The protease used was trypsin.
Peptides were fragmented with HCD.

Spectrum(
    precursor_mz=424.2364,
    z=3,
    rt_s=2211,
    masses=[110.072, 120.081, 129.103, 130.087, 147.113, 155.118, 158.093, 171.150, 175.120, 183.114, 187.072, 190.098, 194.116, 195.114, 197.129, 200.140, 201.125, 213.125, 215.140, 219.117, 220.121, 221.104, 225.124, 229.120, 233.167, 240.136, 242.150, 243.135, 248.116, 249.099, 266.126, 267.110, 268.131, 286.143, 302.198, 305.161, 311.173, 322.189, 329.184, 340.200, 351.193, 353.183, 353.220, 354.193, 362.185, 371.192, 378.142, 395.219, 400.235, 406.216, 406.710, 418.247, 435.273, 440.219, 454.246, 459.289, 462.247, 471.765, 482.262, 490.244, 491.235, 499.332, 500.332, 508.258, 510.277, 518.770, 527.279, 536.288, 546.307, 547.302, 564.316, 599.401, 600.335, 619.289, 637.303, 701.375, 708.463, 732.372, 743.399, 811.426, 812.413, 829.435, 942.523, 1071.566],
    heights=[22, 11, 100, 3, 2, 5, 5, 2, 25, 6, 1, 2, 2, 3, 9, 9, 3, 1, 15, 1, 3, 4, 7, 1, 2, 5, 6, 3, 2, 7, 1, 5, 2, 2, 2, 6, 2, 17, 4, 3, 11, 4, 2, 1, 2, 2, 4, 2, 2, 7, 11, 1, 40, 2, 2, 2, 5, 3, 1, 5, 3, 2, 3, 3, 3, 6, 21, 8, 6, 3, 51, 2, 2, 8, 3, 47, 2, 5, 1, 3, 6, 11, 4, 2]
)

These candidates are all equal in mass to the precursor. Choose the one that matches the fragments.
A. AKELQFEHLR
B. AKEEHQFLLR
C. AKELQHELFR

Answer: C
The matched b and y ions number 11 for A, 8 for B and 15 for C.

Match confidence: confident, 99%
Ion assignments:
175.120	y1
322.189	y2
435.273	y3
564.316	y4
701.375	y5
351.193	y5^2+
829.435	y6
942.523	y7
471.765	y7^2+
1071.566	y8
536.288	y8^2+
600.335	y9^2+
200.140	b2
329.184	b3
354.193	b6^2+
158.093	y1-NH3
305.161	y2-NH3
418.247	y3-NH3
546.307	y4-H2O
811.426	y6-H2O
812.413	y6-NH3
406.216	y6-H2O^2+
406.710	y6-NH3^2+
527.279	y8-H2O^2+
183.114	b2-NH3
311.173	b3-H2O
213.125	b4-NH3^2+
215.140	int(EL-CO)
225.124	int(EL-H2O)
242.150	int(LQ)
243.135	int(EL)
249.099	int(HE-H2O)
266.126	int(QH)
267.110	int(HE)
353.183	int(ELQ-H2O)
371.192	int(ELQ)
110.072	imm H
120.081	imm F